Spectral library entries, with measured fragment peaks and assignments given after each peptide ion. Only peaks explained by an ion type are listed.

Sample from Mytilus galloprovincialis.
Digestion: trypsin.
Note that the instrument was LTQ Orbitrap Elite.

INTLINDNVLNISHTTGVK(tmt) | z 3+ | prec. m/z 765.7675
110.071; 420 "Imm-H"
187.144; 190 "internal TL-CO"
188.103; 171 "internal NT-CO"
198.087; 189 "internal NT-H2O"
200.139; 176 "a2"
211.108; 100 "b2-NH3"
215.139; 127 "internal TL"
216.097; 253 "internal NT"
225.098; 81 "internal SH"
228.134; 735 "b2"
230.077; 398 "internal ND"
230.170; 290 "tag ion"
239.114; 73 "internal HT"
301.187; 69 "a3"
311.171; 659 "b3-H2O"
329.145; 97 "internal DNV"
329.182; 532 "b3"
344.119; 389 "internal NDN"
376.276; 360 "y1"
443.188; 207 "internal NDNV"
475.343; 80 "y2"
532.366; 273 "y3"
633.414; 627 "y4"
734.462; 823 "y5"
871.519; 616 "y6"
958.552; 999 "y7"
1071.634; 264 "y8"
1185.673; 367 "y9"
1298.764; 273 "y10"
Probability correct: 0.99

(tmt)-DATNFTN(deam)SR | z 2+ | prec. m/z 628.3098
120.081; 82 "Imm-F"
158.093; 59 "y1-NH3"
175.119; 182 "y1"
216.098; 20 "internal TN"
230.170; 155 "tag ion"
244.141; 38 "y2-H2O"
245.124; 73 "y2-NH3"
262.151; 999 "y2"
345.197; 124 "b1"
360.154; 43 "y3-NH3"
377.178; 50 "y3"
388.241; 48 "a2"
416.236; 42 "b2"
489.287; 26 "a3"
517.282; 113 "b3"
603.332; 28 "a4"
631.326; 223 "b4"
750.399; 68 "a5"
778.392; 57 "b5"
879.441; 52 "b6"
911.420; 101 "y8"
994.466; 217 "b7"
Probability correct: 0.99

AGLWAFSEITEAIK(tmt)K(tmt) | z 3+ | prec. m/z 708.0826
120.080; 175 "Imm-F"
159.091; 999 "Imm-W"
230.169; 214 "tag ion"
306.145; 47 "internal AFS"
376.275; 143 "y1"
400.234; 63 "a4"
428.229; 104 "b4"
499.267; 77 "b5"
733.534; 115 "y2"
846.613; 72 "y3"
917.653; 192 "y4"
1046.695; 171 "y5"
1147.739; 398 "y6"
1389.693; 67 "b13"
1389.865; 94 "y8"
Probability correct: 0.99

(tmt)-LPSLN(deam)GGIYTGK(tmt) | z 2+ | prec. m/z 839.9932
136.076; 57 "Imm-Y"
185.092; 60 "internal PS"
230.170; 999 "tag ion"
280.166; 33 "internal PSL-H2O"
298.177; 36 "internal PSL"
315.260; 447 "a1"
343.255; 370 "b1"
376.275; 59 "y1"
413.203; 39 "internal PSLN(deam)"
433.298; 165 "y2"
440.302; 31 "b2"
527.338; 79 "b3"
534.348; 136 "y3"
612.427; 41 "a4"
640.423; 49 "b4"
697.408; 175 "y4"
755.450; 182 "b5"
867.515; 66 "y6"
869.497; 37 "b7"
924.537; 475 "y7"
1039.564; 319 "y8"
1239.673; 58 "y10"
1336.735; 442 "y11"
Probability correct: 0.99

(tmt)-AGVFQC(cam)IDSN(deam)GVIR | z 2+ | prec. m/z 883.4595
120.080; 54 "Imm-F"
158.092; 51 "y1-NH3"
175.118; 308 "y1"
230.170; 497 "tag ion"
271.176; 153 "y2-NH3"
273.212; 152 "a1"
301.207; 137 "b1"
330.233; 47 "a2"
358.228; 245 "b2"
389.149; 33 "internal C(cam)ID"
427.265; 69 "y4-NH3"
429.302; 215 "a3"
444.292; 999 "y4"
457.296; 330 "b3"
542.294; 51 "y5-NH3"
559.318; 107 "y5"
576.369; 78 "a4"
604.365; 242 "b4"
646.352; 534 "y6"
704.429; 73 "a5"
732.423; 232 "b5"
761.374; 53 "y7"
864.456; 68 "a6"
874.455; 50 "y8"
892.454; 187 "b6"
1034.492; 113 "y9"
1120.567; 264 "b8"
1145.519; 43 "y10-NH3"
1162.538; 66 "y10"
1207.583; 59 "b9"
1309.623; 134 "y11"
1351.655; 36 "a11"
1362.625; 37 "b11-NH3"
1379.636; 54 "b11"
1465.696; 154 "y13"
Probability correct: 0.99